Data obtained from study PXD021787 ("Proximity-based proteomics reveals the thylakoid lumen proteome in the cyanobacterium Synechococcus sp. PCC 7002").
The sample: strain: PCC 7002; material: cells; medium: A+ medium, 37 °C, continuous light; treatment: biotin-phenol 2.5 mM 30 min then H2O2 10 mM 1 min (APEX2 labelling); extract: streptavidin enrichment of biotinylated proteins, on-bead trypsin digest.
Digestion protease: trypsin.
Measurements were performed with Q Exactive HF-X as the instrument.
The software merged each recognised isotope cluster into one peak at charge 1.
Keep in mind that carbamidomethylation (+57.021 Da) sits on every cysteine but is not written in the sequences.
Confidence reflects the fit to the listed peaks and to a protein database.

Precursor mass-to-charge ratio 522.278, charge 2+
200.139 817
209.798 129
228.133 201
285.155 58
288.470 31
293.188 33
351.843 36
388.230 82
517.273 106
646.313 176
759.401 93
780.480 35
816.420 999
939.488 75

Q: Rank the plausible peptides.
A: NIGLEEAAAR
Certainty: very high, 99%
Close rivals: -

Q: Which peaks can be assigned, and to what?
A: a2 200.139, b2 228.133, b3 285.155, y4 388.230, y5 517.273, y6 646.313, y7 759.401, y8 816.420

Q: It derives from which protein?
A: Carboxyl-terminal-processing protease (ctpA, P42784, Picosynechococcus sp.), residues 159 to 168.

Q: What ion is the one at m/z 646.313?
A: Ion y6 is the peak at m/z 646.313: the last 6 residues (EEAAAR), charge 1+.

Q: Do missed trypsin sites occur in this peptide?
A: The peptide contains none.